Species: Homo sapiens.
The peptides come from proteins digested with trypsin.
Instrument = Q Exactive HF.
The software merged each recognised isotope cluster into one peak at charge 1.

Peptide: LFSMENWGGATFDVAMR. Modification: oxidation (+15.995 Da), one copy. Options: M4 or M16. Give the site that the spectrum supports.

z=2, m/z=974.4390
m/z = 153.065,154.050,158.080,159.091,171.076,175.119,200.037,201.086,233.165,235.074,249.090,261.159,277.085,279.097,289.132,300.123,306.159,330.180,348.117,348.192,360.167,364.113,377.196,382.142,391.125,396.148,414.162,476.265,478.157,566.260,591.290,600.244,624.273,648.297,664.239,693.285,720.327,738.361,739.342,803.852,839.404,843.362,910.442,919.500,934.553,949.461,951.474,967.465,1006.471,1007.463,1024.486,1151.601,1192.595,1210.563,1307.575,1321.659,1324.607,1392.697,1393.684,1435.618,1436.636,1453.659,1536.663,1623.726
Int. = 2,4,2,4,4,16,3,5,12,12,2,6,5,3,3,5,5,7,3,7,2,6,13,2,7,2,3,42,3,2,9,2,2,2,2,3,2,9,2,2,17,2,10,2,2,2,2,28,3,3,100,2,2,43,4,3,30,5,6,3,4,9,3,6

M4 is the site: LFSM(+15.99)ENWGGATFDVAMR. y4 at 476.265, y10 at 1024.486 and y11 at 1210.563: consistent with M4, not with M16.

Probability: 99%
Fragment assignments: y1 (175.119) | y2 (306.159) | y3 (377.196) | y4 (476.265) | y5 (591.290) | y6 (738.361) | y7 (839.404) | y8 (910.442) | y9 (967.465) | y10 (1024.486) | y11 (1210.563) | y12 (1324.607) | y13 (1453.659) | b2 (261.159) | b3 (348.192) | b5 (624.273) | y2-NH3 (289.132) | y3-NH3 (360.167) | y9-H2O (949.461) | y10-H2O (1006.471) | y10-NH3 (1007.463) | y12-NH3 (1307.575) | y13-NH3 (1436.636) | y15-CH4SO (1623.726) | b3-H2O (330.180) | a2 (233.165) | int SM(+15.99) (235.074) | int M(+15.99)E-CO (249.090) | int M(+15.99)E (277.085) | int FSM(+15.99) (382.142) | int M(+15.99)EN (391.125) | int SM(+15.99)EN (478.157) | imm(W) (159.091)